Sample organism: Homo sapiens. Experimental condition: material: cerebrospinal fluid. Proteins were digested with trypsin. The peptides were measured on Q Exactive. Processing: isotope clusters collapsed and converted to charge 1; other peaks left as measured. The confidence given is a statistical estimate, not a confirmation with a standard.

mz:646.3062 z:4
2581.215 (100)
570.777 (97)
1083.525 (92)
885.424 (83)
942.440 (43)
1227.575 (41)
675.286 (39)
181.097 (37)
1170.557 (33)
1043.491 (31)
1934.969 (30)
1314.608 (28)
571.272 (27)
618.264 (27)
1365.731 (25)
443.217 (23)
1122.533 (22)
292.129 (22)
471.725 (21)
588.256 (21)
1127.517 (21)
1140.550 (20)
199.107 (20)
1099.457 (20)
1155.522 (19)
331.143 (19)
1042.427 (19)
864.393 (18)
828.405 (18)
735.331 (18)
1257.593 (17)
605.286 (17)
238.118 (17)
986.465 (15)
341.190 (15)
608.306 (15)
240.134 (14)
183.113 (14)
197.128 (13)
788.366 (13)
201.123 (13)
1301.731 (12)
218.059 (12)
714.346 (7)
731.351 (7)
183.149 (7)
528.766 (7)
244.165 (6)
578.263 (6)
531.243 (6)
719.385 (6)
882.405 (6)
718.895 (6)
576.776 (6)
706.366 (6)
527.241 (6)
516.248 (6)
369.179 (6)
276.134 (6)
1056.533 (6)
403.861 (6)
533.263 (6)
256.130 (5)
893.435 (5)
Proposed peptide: YQKEEFC[Carbamidomethyl]GLLSSPTGPLSSC[Carbamidomethyl]H[Carbamidomethyl]K
Confidence: 0.70
Also possible: other (0.30)
Observed mass: 2581.196 Da
Annotated peaks: internal-PT-H2O (181.097), internal-LS-H2O (183.113), internal-PT (199.107), internal-LS (201.123), internal-C[Carbamidomethyl]G (218.059), internal-PTG-H2O (238.118), internal-PTG (256.130), b2 (292.129), b5-NH3²⁺ (331.143), y2 (341.190), y7²⁺ (443.217), y8²⁺ (471.725), y15³⁺ (533.263), y10²⁺ (570.777), b9²⁺ (578.263), y4 (588.256), y11-H2O²⁺ (605.286), y5 (675.286), y13²⁺ (714.346), y6 (788.366), y7 (885.424), y8 (942.440), b8 (1042.427), y9 (1043.491), y10-H2O (1122.533), a9 (1127.517), y10 (1140.550), b9 (1155.522), y11 (1227.575), y12 (1314.608)